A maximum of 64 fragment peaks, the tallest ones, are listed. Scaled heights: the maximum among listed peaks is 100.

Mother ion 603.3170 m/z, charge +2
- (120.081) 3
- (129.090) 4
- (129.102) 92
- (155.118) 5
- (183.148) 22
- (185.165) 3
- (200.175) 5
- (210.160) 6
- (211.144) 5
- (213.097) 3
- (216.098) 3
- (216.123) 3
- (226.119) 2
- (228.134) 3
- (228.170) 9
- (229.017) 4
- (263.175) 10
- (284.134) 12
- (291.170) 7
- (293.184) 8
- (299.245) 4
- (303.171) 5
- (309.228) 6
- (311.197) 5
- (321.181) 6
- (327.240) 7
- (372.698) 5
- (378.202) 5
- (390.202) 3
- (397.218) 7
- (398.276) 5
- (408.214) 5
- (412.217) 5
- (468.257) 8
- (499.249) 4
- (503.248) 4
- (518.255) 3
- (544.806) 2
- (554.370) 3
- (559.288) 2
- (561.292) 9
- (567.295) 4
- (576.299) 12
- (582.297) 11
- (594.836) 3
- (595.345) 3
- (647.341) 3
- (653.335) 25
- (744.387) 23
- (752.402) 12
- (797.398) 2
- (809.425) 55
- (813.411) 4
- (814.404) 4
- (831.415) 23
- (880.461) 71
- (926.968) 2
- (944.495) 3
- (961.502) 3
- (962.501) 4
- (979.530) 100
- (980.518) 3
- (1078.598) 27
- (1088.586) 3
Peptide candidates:
1. KDVSHEIIQH | 60%
Precursor neutral mass: 1204.619 Da
Explained peaks:
* 226.119 = b2-18
* 284.134 = y2
* 397.218 = y3
* 412.217 = b4-18
* 944.495 = y8-18
* 962.501 = y8

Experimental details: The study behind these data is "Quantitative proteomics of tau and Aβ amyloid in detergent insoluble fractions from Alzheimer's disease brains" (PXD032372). Source species: Homo sapiens. Experimental condition: material: frontal cortex; clinical group: Alzheimer's disease. Proteins were digested with Lys-N. Acquired on Orbitrap Eclipse with HCD.